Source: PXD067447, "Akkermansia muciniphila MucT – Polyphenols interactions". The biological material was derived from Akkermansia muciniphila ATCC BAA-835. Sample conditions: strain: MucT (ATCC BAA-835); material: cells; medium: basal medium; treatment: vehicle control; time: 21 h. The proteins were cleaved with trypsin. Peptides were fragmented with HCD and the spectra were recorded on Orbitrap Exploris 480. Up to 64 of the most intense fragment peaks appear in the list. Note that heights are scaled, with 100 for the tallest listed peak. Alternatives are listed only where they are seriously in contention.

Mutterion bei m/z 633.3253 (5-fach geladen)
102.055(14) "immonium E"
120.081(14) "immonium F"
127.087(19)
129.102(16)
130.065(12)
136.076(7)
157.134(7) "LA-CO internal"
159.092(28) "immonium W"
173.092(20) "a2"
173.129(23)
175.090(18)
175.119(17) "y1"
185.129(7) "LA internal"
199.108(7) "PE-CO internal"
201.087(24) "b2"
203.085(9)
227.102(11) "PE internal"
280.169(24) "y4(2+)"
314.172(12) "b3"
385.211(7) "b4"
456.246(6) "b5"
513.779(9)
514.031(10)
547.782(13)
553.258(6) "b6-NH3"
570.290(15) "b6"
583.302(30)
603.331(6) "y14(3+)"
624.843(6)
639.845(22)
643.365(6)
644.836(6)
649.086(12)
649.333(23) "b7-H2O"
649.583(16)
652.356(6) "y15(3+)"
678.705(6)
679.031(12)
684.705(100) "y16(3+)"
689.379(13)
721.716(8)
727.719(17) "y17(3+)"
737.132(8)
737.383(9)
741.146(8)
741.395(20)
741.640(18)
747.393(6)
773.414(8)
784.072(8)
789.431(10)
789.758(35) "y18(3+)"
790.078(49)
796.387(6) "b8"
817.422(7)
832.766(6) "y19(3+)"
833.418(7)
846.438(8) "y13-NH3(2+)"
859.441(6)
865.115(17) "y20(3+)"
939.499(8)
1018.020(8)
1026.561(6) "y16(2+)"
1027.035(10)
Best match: AELAANPEWEPFVQMQRQHLLDLRDR
Match probability: 99%
Mods: none | Molecular formula: C139H216N42O41S | Monoisotopic mass: 3161.5829 Da | Bond coverage: 13 of 25 | Taxon: Akkermansia muciniphila